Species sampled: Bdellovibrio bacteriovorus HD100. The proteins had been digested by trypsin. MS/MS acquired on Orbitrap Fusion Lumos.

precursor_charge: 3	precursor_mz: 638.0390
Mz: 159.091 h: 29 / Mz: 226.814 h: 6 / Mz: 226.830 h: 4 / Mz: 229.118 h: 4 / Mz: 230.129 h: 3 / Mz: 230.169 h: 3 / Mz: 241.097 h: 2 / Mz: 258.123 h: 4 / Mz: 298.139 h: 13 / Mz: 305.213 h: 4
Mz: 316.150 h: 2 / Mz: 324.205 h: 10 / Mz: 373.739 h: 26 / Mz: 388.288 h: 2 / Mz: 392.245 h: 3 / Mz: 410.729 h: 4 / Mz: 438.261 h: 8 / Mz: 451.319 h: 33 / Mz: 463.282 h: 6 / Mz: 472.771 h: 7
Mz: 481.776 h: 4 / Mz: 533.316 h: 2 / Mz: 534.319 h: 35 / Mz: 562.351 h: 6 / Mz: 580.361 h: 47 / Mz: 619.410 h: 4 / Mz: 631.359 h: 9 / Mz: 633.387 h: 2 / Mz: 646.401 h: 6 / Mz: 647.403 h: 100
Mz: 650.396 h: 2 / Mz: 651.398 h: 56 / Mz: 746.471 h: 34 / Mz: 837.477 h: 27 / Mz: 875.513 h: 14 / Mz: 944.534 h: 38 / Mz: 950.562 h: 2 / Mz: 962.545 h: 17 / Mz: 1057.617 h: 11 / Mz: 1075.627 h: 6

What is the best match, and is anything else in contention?
1. [TMTpro]-SAALVESLWAEK[TMTpro] - 99%

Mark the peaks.
451.319 -> y1; 580.361 -> y2; 651.398 -> y3; 837.477 -> y4; 950.562 -> y5; 392.245 -> b1; 463.282 -> b2; 534.319 -> b3; 647.403 -> b4; 746.471 -> b5; 875.513 -> b6; 962.545 -> b7; 1075.627 -> b8; 562.351 -> y2-18; 633.387 -> y3-18; 410.729 -> y4-17(2+); 944.534 -> b7-18; 1057.617 -> b8-18; 619.410 -> a4; 229.118 -> internal-VE; 230.129 -> internal-WA-28; 258.123 -> internal-WA; 298.139 -> internal-VES-18; 316.150 -> internal-VES; 159.091 -> immonium W; 305.213 -> tag ion

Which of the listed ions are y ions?
y1, y2, y3, y4 and y5.

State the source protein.
N-acetyltransferase domain-containing protein (Bd2465, Q6MKD4), residues 196 to 207.

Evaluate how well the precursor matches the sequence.
Referenced to the computed m/z of 638.0394, the error is -0.6 ppm.